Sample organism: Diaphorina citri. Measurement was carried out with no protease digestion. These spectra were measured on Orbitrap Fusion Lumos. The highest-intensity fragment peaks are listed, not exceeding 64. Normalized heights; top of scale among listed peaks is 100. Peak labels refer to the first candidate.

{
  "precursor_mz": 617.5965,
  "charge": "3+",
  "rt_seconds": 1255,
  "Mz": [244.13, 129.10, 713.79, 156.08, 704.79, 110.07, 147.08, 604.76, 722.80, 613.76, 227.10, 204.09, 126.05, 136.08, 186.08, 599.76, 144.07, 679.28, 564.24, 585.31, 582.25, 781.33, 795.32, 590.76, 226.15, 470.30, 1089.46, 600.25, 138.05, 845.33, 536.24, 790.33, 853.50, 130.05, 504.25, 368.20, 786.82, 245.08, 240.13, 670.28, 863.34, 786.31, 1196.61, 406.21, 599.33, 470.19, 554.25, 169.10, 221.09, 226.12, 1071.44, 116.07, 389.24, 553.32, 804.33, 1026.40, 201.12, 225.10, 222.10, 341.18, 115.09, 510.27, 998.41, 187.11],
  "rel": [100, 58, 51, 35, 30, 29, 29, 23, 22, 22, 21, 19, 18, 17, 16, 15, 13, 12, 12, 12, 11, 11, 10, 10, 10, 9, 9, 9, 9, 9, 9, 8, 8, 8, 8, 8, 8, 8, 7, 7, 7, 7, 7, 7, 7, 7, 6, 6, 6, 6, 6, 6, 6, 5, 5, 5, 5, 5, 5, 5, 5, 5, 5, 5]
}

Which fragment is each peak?
m/z 147.08: y_1
m/z 244.13: y_2
m/z 536.24: y_14+++
m/z 245.08: b_2
m/z 582.25: b_5
m/z 1089.46: b_10
m/z 613.76: b_11++
m/z 679.28: b_12++
m/z 722.80: b_13++
m/z 804.33: b_14++
m/z 130.05: y_1-NH3
m/z 226.12: y_2-H2O
m/z 227.10: y_2-NH3
m/z 564.24: b_5-H2O
m/z 604.76: b_11-H2O++
m/z 670.28: b_12-H2O++
m/z 713.79: b_13-H2O++
m/z 795.32: b_14-H2O++
m/z 201.12: int(LS)
m/z 225.10: int(SH)
m/z 110.07: Imm-H
m/z 136.08: Imm-Y

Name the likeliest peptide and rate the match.
EDLSHPSHADHMSYPQ
Estimated confidence: 0.99
Alternatives: -